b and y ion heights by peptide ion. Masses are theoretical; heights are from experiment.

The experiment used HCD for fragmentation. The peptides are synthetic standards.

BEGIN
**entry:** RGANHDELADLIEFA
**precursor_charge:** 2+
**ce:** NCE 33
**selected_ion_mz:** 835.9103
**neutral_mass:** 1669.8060
# mass/charge|Rel. Int.|annotation
237.123|6|y2
366.166|1|y3
390.673|5|b7^2
447.215|9|b8^2
482.733|7|b9^2
536.269|1|b5
540.247|100|b10^2
596.789|26|b11^2
651.296|3|b6
653.331|3|b12^2
717.852|7|b13^2
780.338|2|b7
791.386|1|b14^2
964.460|4|b9
1079.486|13|b10
1192.571|7|b11
1305.655|4|b12
1434.697|2|b13
END

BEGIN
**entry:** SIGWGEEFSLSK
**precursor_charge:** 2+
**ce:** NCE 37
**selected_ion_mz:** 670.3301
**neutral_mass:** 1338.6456
# mass/charge|Rel. Int.|annotation
147.113|19|y1
201.123|83|b2
234.145|68|y2
258.145|29|b3
347.229|36|y3
434.261|68|y4
444.224|4|b4
501.246|3|b5
541.761|1|y9^2
570.272|1|y10^2
581.329|53|y5
710.372|30|y6
759.331|3|b7
839.415|13|y7
896.436|100|y8
906.399|3|b8
993.431|2|b9
1082.515|11|y9
1139.537|49|y10
END

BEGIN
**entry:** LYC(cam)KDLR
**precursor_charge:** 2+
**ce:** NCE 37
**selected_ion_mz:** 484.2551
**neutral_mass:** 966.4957
# mass/charge|Rel. Int.|annotation
175.119|16|y1
266.166|1|y4^2
277.155|5|b2
288.203|100|y2
346.181|15|y5^2
403.230|13|y3
427.713|10|y6^2
437.185|2|b3
531.325|19|y4
680.307|4|b5
691.356|68|y5
854.419|25|y6
END

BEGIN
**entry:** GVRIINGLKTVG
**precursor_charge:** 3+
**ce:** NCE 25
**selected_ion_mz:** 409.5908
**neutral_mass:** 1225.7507
# mass/charge|Rel. Int.|annotation
157.097|10|b2
175.108|20|y2
270.187|12|b5^2
313.198|23|b3
344.703|18|y7^2
404.250|86|y4
426.282|99|b4
517.334|33|y5
526.832|84|b10^2
535.838|46|y10^2
539.366|100|b5
574.356|90|y6
576.367|22|b11^2
653.409|18|b6
688.399|68|y7
710.431|33|b7
823.515|51|b8
951.610|14|b9
END

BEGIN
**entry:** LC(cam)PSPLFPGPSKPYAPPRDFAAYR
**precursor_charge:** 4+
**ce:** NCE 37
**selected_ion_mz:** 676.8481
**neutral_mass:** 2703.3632
# mass/charge|Rel. Int.|annotation
175.119|18|y1
274.122|33|b2
338.182|2|y2
409.219|1|y3
475.242|2|y12^3
480.257|1|y4
517.940|1|y13^3
546.783|6|y9^2
555.260|1|b5
579.302|5|y15^3
582.301|4|y10^2
598.309|8|y16^3
627.325|16|y5
630.660|26|y17^3
663.833|4|y11^2
668.344|1|b6
679.683|12|y18^3
712.359|42|y12^2
742.352|2|y6
749.729|3|y20^3
771.395|1|b14^2
776.407|3|y13^2
815.412|1|b7
819.923|4|y14^2
868.449|12|y15^2
896.960|18|y16^2
945.487|100|y17^2
1019.021|14|y18^2
1075.563|8|y19^2
1092.558|1|y9
1124.089|3|y20^2
1148.583|1|b21^2
1163.596|1|y10
1167.605|1|y21^2
1265.633|1|b23^2
1423.712|2|y12
END